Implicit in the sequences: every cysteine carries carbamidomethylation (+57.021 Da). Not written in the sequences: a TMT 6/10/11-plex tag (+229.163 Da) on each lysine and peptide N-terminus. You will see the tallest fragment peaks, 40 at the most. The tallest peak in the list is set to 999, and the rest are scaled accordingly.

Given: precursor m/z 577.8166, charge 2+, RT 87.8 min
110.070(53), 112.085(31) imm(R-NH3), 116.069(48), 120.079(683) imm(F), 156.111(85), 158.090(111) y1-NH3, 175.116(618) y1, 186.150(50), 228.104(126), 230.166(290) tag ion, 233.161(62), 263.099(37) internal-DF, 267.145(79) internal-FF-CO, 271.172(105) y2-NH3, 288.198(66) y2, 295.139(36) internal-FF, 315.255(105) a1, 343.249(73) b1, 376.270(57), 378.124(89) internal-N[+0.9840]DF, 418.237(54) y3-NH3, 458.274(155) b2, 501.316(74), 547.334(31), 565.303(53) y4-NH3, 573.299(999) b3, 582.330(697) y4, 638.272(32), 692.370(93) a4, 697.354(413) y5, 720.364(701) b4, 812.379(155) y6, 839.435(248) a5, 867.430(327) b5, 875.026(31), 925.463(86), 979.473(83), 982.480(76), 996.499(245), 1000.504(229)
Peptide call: IN[+0.9840]DFFLR
P(correct): 0.99
Alternative assignments: nothing close
Molecular formula: C52[13C]4H84N11[15N]O14
Error: -12.8 ppm
Matched intensity: 82%
Observed mass: 1153.619 Da
Stretches of unproven order: none

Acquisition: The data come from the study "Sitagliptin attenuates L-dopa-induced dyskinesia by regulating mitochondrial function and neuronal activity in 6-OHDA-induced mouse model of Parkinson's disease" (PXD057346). In terms of species, the sample is from Mus musculus. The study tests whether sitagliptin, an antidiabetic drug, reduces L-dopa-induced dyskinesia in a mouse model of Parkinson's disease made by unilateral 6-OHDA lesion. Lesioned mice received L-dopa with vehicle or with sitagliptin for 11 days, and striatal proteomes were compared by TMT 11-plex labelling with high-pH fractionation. Sample details: run type: fraction series; material: striatum; mixed conditions: vehicle + L-dopa and sitagliptin + L-dopa; fraction: fraction 05. The digest was prepared with trypsin. The measurements used Orbitrap Exploris 240 as the mass spectrometer and HCD for fragmentation.